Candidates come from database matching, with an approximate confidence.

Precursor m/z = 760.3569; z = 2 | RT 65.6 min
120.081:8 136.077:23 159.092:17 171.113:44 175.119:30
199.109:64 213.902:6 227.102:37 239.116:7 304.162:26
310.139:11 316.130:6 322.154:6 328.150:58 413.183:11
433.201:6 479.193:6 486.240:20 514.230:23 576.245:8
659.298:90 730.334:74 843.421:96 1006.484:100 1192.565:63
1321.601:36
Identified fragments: 175.119 y(1), 304.162 y(2), 433.201 y(3), 659.298 y(5), 730.334 y(6), 843.421 y(7), 1006.484 y(8), 1192.565 y(9), 1321.601 y(10), 199.109 b(2), 328.150 b(3), 514.230 b(4), 310.139 b(3)-H2O, 171.113 a(2), 227.102 internal-PE, 316.130 internal-EW, 413.183 internal-PEW, 479.193 internal-EWY, 576.245 internal-PEWY, 136.077 immonium Y, 159.092 immonium W
Candidate: TPEWYLAPEEER
Conf.: high, 99%
Elemental formula: C69H98N16O23 | Precursor error: +0.1 ppm | Intensity explained: 95% | Bonds covered: 9 of 11 | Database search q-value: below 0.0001 | Observed mass: 1518.699 Da

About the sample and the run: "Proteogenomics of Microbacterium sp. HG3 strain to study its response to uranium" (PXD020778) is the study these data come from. The sample was obtained from Microbacterium sp. Sample details: strain: HG3. The proteins had been digested by trypsin. The experiment used Q Exactive HF as its mass spectrometer.